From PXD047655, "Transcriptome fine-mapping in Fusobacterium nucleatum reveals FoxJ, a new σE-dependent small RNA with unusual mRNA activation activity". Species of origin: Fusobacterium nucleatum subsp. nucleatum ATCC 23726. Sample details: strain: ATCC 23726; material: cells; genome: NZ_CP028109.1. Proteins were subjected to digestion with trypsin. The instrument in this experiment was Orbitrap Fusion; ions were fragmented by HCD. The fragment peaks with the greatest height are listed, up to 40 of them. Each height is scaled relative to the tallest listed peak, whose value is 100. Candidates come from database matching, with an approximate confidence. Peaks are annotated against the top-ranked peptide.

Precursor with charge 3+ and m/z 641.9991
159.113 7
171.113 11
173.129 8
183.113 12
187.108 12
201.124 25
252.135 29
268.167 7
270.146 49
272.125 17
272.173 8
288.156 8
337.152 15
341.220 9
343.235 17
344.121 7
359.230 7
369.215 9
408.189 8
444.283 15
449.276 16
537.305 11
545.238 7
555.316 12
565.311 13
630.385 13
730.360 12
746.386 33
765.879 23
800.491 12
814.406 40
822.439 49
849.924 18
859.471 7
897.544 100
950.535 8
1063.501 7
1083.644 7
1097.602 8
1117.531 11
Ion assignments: y7 = 822.44 | y3-H2O = 343.24 | b2 = 171.11 | y8 = 950.54 | y9 = 1097.60
Match: IGVDVNNDFKPSYNTIK
Probability correct: 90%
Formula: C86H134N22O28 | Calculated monoisotopic mass: 1922.9738 Da | Precursor error: +0.9 ppm | Share of listed intensity explained: 13% | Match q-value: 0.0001 | Source protein: DNA topoisomerase 1 (topA, D5RCN1) | Location: 50-66 | Taxon: Fusobacterium nucleatum | Observed mass: 1922.975 Da
Probably mixed in: ISSVPGISVTPVK [z=2] - b2 = 201.12 | b3 = 288.16 | y4 = 444.28 | y6 = 630.39 | y8 = 800.49 | y9 = 897.54 | y11 = 1083.64